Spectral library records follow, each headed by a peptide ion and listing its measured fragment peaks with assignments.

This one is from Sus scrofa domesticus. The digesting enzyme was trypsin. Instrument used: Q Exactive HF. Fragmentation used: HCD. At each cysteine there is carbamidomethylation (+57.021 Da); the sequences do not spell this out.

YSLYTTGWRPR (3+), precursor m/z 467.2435
112.0873|3 <Imm-R-NH3>
119.0496|6
120.0812|11
129.1027|3
136.0760|100 <Imm-Y>
147.0444|2
173.1287|11 <SL-CO internal>
175.1196|6 <y1>
178.0864|8
187.1445|3
192.1017|2
201.1238|6 <SL internal>
223.1079|15 <a2>
233.0919|2 <b2-H2O>
237.1231|3 <YT-CO internal>
249.1600|6 <LY-CO internal>
251.1028|5 <b2>
265.1184|2 <YT internal>
272.1721|6 <y2>
277.1548|2 <LY internal>
347.2055|2
386.7149|4 <y6++>
437.2388|10 <y7++>
495.2766|2
509.7657|2 <y8-H2O++>
518.7707|19 <y8++>
533.2681|8
575.3124|19 <y9++>
597.3234|2 <y4-NH3>
609.8229|3 <y10-H2O++>
610.3237|3 <y10-H2O++ isotope>
618.8283|23 <y10++>
624.3224|2
654.3474|5 <y5-NH3>
671.3770|2 <y5>
755.3953|4 <y6-NH3>
772.4211|2 <y6>
856.4437|6 <y7-NH3>
873.4685|3 <y7>
1019.5109|3 <y8-NH3>
Confidence: confident, 99%

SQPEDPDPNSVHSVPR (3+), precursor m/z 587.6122
129.1024|20
155.0815|25
164.0345|9
175.1190|16 <y1>
181.0608|31
185.0921|10 <DP-CO internal>
199.0718|11 <b2-NH3>
199.1084|37 <PE-CO internal>
212.1035|10 <PN internal>
213.0875|25 <DP internal>
216.0984|46 <b2>
227.1027|33 <PE internal>
272.1719|33 <y2>
298.1700|9 <y5++>
328.1142|11 <DPD internal>
342.1300|69 <PED internal>
371.2422|8 <y3>
458.2708|30 <y4>
488.2615|16
496.7683|100 <y9++>
515.9156|26 <y14+++>
516.3192|8
551.9703|8
554.2101|26 <PEDPD internal>
554.7838|9
594.3032|8
595.3324|57 <y5>
602.8076|60 <y11++>
647.8237|8
660.3193|19 <y12++>
694.3948|17 <y6>
772.3943|13
773.3665|17 <y14++>
781.4323|15 <y7>
895.4730|10 <y8>
992.5291|99 <y9>
994.5181|18
1107.5557|10 <y10>
1204.6034|28 <y11>
1205.6226|17
Confidence: confident, 99%

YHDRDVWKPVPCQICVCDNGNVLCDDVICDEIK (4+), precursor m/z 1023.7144
386.1493|16 <PCQ internal>
391.0919|21 <CDD internal>
405.1085|19 <CDE internal>
430.2462|12
504.2680|19 <y4>
518.1919|14 <ICDE internal>
648.8291|48 <b10++>
664.2977|67 <y5>
687.2846|18 <b5>
758.3370|14 <PCQICV internal>
777.3807|69 <y6>
786.3539|17 <b6>
834.0441|17 <b20+++>
841.9395|59
866.7139|13
876.4529|25 <y7>
897.9422|19 <b14++>
898.4454|28 <b14++ isotope>
905.0795|21 <b22+++>
905.4100|41 <b22+++ isotope>
972.4338|42 <b7>
977.9578|17 <b15++>
989.4653|18
991.4828|26 <y8>
1025.4904|15
1027.4935|36 <b16++>
1067.5920|14
1100.5273|52 <b8>
1106.5048|54 <y9>
1165.0234|19 <b18++>
1250.5422|15 <b20++>
1253.6354|25
1266.5372|100 <y10>
1269.6429|13
1296.6504|44 <b10>
1307.5831|35 <b21++>
1357.1179|18 <b22++>
1379.6212|83 <y11>
1478.6700|18
1804.8607|14
Confidence: confident, 99%